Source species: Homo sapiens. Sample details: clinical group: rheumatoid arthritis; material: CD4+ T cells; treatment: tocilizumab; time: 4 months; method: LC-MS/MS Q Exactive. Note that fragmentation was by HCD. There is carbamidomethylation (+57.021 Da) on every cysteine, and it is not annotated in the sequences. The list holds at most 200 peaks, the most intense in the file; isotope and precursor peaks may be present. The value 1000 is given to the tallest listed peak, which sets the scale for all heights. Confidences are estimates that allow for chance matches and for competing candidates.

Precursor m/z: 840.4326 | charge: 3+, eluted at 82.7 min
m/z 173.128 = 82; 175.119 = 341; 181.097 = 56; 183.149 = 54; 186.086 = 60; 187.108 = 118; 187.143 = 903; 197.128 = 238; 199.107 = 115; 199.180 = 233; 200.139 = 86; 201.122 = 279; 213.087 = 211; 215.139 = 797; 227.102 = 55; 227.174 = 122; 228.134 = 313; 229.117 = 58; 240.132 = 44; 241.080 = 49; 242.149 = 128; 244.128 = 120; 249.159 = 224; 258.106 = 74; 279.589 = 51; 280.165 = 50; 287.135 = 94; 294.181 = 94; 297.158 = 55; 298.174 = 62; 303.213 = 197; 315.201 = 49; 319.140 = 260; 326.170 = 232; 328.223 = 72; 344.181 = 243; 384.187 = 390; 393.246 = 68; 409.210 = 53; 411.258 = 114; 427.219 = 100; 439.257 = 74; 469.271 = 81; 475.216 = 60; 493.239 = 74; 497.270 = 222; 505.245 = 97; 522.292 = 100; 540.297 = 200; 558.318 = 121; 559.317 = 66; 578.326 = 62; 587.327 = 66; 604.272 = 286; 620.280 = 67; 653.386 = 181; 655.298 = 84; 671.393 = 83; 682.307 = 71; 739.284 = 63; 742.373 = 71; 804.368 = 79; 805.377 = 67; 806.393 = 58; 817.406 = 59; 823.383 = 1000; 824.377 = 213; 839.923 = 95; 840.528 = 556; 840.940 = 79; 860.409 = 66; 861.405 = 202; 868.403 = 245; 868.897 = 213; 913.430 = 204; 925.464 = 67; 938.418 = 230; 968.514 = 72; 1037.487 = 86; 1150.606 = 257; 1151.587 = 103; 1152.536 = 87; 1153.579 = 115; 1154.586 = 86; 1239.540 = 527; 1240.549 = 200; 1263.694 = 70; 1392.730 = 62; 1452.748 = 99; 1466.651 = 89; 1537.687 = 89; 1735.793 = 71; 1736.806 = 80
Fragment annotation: y2 +HY at 319.140 | y5 +HAQ at 655.298 | y7 +PA at 823.383 | y8 +D at 938.418 | y9 +V at 1037.487 | y11 +SD at 1239.540 | y11(2+) at 620.280 | y13 +NI at 1466.651 | y14 +A at 1537.687 | y16 +PT at 1735.793 | y16(2+) at 868.403 | b2 +TL at 215.139 | b3 +E at 344.181 | b5 +TL at 558.318 | b6 +L at 671.393 | b2-H2O at 197.128 | b3-H2O at 326.170 | b4-H2O at 427.219 | b5-H2O at 540.297 | b6-H2O at 653.386 | b12-NH3 at 1263.694 | a2 at 187.143 | int IS-CO at 173.128 | int PT-H2O at 181.097 | int AN at 186.086 | int PT at 199.107 | int LL-CO at 199.180 | int NI-CO at 200.139 | int IS at 201.122 | int DP at 213.087 | int LL at 227.174 | int NI at 228.134 | int TAN at 287.135 | int TLL at 328.223 | int PTAN at 384.187 | int PTANI at 497.270 | b5+i at 559.317 | y16(2+)+i at 868.897 | y11+i at 1240.549 | y16+i at 1736.806
Candidate: TLETLLLPTANISDVDPAHAQHY
Assignment confidence: high
Theoretical neutral mass: 2518.2704 Da; Precursor error: +2.2 ppm; Explained intensity: 60%; Bonds covered: 13 of 22; Organism: Homo sapiens